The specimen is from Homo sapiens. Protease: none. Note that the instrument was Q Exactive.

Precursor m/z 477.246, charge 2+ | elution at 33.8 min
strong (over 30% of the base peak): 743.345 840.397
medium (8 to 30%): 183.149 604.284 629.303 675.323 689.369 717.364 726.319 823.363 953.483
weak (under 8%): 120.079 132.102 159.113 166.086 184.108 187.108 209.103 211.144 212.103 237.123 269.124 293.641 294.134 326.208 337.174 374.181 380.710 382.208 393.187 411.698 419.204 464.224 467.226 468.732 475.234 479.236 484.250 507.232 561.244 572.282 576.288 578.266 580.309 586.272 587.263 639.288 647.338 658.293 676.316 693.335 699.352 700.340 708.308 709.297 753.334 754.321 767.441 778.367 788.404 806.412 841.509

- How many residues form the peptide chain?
  The peptide has 9 residues.

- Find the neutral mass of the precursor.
  M = (m/z − 1.00728) × 2 = 952.477 Da.

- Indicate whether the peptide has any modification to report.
  No, nothing to report.

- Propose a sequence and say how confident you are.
    LPNGPTHAF 0.99

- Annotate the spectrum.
  120.079 imm(F) | 166.086 y1+ | 183.149 a2+ | 184.108 PN-CO internal | 209.103 HA internal | 211.144 b2+ | 212.103 PN internal | 237.123 y2+ | 269.124 PNG internal | 374.181 y3+ | 382.208 b4+ | 393.187 GPTH internal | 411.698 y8-H2O++ | 467.226 PNGPT internal | 468.732 precursor-NH3++ | 475.234 y4+ | 572.282 y5+ | 580.309 b6+ | 604.284 PNGPTH internal | 629.303 y6+ | 689.369 a7+ | 699.352 b7-H2O+ | 700.340 b7-NH3+ | 717.364 b7+ | 726.319 y7-NH3+ | 743.345 y7+ | 788.404 b8+ | 840.397 y8+ | 953.483 precursor+

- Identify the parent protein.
  Ankyrin repeat domain-containing protein 50 (ANKRD50, Q9ULJ7), residues 1153 to 1161.

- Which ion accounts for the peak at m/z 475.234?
  That's y4+ at m/z 475.234, in other words the last 4 residues (THAF), charge 1+.

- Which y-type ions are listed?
  y1, y2, y3, y4, y5, y6, y7 and y8.